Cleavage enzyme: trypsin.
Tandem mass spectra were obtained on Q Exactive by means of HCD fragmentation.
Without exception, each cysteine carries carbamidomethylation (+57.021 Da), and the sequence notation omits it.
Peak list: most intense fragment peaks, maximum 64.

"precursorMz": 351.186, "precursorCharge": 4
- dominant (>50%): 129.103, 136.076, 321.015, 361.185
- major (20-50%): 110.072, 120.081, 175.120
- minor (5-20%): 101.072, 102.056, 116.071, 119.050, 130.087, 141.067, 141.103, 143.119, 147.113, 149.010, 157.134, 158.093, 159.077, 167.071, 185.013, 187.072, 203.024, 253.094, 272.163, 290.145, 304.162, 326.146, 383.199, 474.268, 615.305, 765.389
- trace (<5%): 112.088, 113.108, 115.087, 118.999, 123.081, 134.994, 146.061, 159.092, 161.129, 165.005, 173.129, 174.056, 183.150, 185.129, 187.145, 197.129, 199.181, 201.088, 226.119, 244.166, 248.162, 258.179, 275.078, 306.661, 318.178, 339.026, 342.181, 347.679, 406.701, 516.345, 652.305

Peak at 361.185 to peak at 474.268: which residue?
A difference of 113.083 is observed; it matches leucine or isoleucine (L/I), residue mass 113.084.

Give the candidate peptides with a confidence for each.
IKHDAEAYLGER [0.99]

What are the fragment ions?
136.076 imm. Y, 361.185 y3, 175.120 y1, 110.072 imm. H, 158.093 y1-17, 383.199 b7^2+, 474.268 y4, 102.056 imm. E, 304.162 y2, 765.389 b7, 112.088 imm. R-17, 347.679 b6^2+

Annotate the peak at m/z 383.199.
For m/z 383.199, the assignment is b7^2+: the first 7 residues (IKHDAEA), charge 2+.

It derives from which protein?
Chaperone protein DnaK (hsp70, Q1Q6N6, Kuenenia stuttgartiensis), residues 103 to 114.

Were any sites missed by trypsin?
The count is 1, after K2.

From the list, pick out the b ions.
b6 and b7.